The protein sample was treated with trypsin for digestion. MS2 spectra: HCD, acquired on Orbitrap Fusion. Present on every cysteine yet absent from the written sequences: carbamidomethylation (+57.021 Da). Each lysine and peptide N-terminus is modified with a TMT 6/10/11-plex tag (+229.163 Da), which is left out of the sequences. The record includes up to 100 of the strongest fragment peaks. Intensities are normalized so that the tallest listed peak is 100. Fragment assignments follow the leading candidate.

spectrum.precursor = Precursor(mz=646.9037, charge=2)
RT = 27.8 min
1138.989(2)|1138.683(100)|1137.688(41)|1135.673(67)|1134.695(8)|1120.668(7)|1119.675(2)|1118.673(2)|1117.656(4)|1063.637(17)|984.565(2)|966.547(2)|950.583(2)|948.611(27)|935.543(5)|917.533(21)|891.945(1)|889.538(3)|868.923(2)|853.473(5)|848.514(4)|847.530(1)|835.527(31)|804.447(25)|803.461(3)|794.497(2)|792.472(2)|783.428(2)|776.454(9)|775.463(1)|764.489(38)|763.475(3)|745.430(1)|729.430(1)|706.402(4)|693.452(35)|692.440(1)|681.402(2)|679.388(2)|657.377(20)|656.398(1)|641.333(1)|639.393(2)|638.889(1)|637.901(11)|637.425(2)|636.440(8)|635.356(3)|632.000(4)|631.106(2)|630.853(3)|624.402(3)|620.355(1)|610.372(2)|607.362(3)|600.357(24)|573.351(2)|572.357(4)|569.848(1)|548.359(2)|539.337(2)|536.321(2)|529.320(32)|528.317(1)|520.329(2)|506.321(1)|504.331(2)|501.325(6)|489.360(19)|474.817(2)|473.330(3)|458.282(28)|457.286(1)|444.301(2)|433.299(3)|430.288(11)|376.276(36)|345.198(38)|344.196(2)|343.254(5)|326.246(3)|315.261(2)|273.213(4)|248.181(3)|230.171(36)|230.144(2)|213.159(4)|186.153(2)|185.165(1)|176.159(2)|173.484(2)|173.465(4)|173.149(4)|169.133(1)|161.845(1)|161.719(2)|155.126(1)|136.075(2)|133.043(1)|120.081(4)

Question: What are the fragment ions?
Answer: 376.276: y1 +K, 489.360: y2 +L, 693.452: y4 +GF, 764.489: y5 +A, 835.527: y6 +A, 948.611: y7 +L, 345.198: b1 +D, 458.282: b2 +L, 529.320: b3 +A, 600.357: b4 +A, 657.377: b5 +G, 804.447: b6 +F, 917.533: b7 +L, 430.288: a2, 501.325: a3, 776.454: a6, 889.538: a7, 637.901: prec-H2O²⁺, 120.081: immonium F, 230.171: whole tag

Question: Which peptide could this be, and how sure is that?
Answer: DLAAGFLK 99%

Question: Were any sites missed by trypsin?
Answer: Missed cleavages: none.

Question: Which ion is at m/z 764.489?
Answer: m/z 764.489 is identified as y5, representing the last 5 residues (AGFLK), charge 1+.

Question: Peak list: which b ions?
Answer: b1, b2, b3, b4, b5, b6 and b7.

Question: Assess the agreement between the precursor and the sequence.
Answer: That is an error of +1.8 ppm, since the calculated m/z is 646.9026.